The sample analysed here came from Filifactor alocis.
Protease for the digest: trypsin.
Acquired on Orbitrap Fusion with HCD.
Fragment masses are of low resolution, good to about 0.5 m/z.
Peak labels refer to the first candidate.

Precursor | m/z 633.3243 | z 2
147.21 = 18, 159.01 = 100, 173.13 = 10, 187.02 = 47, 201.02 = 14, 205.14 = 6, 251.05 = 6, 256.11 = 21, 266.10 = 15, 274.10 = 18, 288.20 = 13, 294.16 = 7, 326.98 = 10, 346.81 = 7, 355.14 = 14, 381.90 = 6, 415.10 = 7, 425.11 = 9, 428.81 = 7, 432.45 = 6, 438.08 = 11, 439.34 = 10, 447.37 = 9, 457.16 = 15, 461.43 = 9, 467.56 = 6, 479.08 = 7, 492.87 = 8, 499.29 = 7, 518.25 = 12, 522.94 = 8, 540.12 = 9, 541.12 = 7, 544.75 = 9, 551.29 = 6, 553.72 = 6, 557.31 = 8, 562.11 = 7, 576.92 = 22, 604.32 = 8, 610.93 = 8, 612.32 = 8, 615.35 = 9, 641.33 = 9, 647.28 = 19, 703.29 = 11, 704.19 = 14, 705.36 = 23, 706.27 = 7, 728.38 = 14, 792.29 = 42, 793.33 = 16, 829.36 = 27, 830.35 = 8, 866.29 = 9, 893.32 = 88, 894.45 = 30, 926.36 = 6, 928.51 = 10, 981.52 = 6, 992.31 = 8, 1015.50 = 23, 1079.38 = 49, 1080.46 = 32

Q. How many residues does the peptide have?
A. 13 residues in total.

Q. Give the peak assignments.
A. 457.16 (y5) | 604.32 (y6 +M[Oxidation]) | 705.36 (y7 +T) | 792.29 (y8 +S) | 893.32 (y9 +T) | 447.37 (y9 2+) | 1079.38 (y11 +SV) | 540.12 (y11 2+) | 187.02 (b2 +SV) | 274.10 (b3 +S) | 866.29 (b9) | 256.11 (b3-H2O) | 355.14 (b4-H2O) | 159.01 (a2) | 992.31 (y10 or a11) | 706.27 (y7 isotope) | 793.33 (y8 isotope) | 894.45 (y9 isotope) | 1080.46 (y11 isotope)

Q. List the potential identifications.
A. SVSVTSTM[Oxidation]GPGVK
Chance of being right: 99%
Competing matches: none

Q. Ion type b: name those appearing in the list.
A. b2, b3 and b9.

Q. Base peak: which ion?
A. For m/z 159.01, the assignment is a2: the first 2 residues (SV), charge 1+, minus CO.

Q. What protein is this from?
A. Large ribosomal subunit protein uL1 (rplA, D6GQ79), residues 212 to 224.

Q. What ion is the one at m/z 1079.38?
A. m/z 1079.38 is labelled y11, which refers to the last 11 residues (SVTSTMGPGVK), charge 1+.